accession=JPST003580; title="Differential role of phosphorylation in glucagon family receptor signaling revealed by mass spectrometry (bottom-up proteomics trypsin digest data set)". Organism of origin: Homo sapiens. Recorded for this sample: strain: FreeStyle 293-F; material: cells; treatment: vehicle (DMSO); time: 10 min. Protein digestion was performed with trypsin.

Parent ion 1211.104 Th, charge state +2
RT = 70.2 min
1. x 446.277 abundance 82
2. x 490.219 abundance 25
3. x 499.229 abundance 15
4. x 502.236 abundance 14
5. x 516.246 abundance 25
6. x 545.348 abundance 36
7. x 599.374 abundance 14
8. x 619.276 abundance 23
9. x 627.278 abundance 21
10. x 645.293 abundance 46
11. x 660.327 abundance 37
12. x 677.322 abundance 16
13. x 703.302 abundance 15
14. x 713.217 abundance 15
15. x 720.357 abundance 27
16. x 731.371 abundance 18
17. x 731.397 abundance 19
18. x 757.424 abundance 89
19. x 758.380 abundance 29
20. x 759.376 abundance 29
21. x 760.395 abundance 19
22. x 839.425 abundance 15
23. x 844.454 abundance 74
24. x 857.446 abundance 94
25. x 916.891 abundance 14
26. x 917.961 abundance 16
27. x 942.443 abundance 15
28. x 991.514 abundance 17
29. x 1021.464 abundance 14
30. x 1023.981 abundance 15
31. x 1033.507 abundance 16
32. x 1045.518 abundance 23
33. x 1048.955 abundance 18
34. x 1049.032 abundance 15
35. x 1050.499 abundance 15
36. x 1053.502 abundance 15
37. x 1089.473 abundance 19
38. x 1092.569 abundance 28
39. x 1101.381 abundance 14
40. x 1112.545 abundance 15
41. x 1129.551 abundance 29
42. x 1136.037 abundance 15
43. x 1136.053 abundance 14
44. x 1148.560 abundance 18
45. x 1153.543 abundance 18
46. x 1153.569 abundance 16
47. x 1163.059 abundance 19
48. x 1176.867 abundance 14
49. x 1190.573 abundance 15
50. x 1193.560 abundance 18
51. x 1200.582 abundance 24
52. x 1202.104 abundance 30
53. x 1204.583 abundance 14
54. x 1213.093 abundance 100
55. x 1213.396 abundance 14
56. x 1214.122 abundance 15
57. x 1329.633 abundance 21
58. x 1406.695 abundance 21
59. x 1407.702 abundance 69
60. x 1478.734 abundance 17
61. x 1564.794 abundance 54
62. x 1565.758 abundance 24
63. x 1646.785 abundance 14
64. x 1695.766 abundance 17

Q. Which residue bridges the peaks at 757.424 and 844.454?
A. The residue mass of serine (S) is 87.032, which matches the gap of 87.030.

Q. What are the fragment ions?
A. 446.277 [y3] | 545.348 [y4] | 757.424 [y6] | 844.454 [y7] | 991.514 [y8] | 1092.569 [y9] | 1406.695 [y12] | 1564.794 [y14] | 1033.507 [y18++] | 516.246 [b4] | 645.293 [b5] | 758.380 [b6] | 857.446 [b7] | 1129.551 [b10] | 1200.582 [b11] | 1329.633 [b12] | 1204.583 [y10-NH3] | 627.278 [b5-H2O] | 839.425 [b7-H2O] | 1112.545 [b10-NH3] | 1646.785 [b15-H2O] | 1202.104 [precursor-H2O++] | 502.236 [internal C(cam)EIV]

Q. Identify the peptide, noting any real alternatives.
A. ELLC(cam)EIVSANAETFSPDVWIK, very high, 99%

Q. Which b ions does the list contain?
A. b4, b5, b6, b7, b10, b11 and b12.